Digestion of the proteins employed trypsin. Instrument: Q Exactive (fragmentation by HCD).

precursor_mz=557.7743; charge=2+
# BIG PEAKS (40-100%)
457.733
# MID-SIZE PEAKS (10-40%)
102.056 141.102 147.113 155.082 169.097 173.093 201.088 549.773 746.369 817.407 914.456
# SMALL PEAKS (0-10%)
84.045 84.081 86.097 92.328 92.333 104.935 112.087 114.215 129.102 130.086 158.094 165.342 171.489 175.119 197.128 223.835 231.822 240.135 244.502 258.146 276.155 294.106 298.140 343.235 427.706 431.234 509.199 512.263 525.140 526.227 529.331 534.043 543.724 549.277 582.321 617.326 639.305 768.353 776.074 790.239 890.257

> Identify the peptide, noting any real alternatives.
1. AEPAENNLEK (very high)

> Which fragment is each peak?
immonium E-H2O (84.045); immonium K-NH3 (84.081); immonium L/I (86.097); immonium E (102.056); y_1-H2O (129.102); y_1-NH3 (130.086); internal PA-CO (141.102); y_1 (147.113); internal PA (169.097); a_2 (173.093); b_2 (201.088); y_2-H2O (258.146); y_2 (276.155); b_3 (298.140); y_8^2 (457.733); internal PAENN (526.227); y_5 (617.326); internal PAENNL (639.305); y_6 (746.369); y_7 (817.407); y_8 (914.456)

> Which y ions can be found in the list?
y1, y2, y5, y6, y7 and y8.